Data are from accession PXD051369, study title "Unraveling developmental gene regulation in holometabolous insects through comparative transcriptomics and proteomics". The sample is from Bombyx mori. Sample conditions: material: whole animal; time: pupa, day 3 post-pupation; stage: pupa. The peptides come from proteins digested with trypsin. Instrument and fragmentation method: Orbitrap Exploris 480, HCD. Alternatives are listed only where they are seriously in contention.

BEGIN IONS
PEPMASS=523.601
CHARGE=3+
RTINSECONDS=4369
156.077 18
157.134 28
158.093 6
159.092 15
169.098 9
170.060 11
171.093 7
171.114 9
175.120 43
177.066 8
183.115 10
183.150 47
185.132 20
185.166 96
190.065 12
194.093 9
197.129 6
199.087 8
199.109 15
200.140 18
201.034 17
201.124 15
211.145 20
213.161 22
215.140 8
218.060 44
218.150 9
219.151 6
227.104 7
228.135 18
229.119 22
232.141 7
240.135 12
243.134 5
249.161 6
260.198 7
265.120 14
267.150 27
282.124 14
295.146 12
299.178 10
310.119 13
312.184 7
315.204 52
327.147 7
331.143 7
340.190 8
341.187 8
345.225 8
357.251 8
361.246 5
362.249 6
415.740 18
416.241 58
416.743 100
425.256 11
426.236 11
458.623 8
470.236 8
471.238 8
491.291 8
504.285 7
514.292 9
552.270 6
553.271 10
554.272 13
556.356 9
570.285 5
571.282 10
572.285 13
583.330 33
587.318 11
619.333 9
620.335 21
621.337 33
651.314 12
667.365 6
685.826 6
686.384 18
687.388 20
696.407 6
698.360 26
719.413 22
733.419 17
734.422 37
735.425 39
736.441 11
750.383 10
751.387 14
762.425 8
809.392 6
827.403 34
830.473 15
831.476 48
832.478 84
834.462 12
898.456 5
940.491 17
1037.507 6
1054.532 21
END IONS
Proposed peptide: GC[Carbamidomethyl]IAINLEDGTLHR - confident, 99%
PTMs: carbamidomethylation on C2; Matched intensity: 15%; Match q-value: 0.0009; Organism: Bombyx mori; Precursor neutral mass: 1567.781 Da; Residues the ladder does not order: G1-C2, A4-I5, G10-H13
Peak labels: 175.120 (y_1+), 583.330 (y_5+), 698.360 (y_6+), 827.403 (y_7+), 940.491 (y_8+), 1054.532 (y_9+), 218.060 (b_2+), 331.143 (b_3+), 158.093 (y_1-NH3+), 809.392 (y_7-H2O+), 1037.507 (y_9-NH3+), 667.365 (y_12-H2O++), 190.065 (a_2+)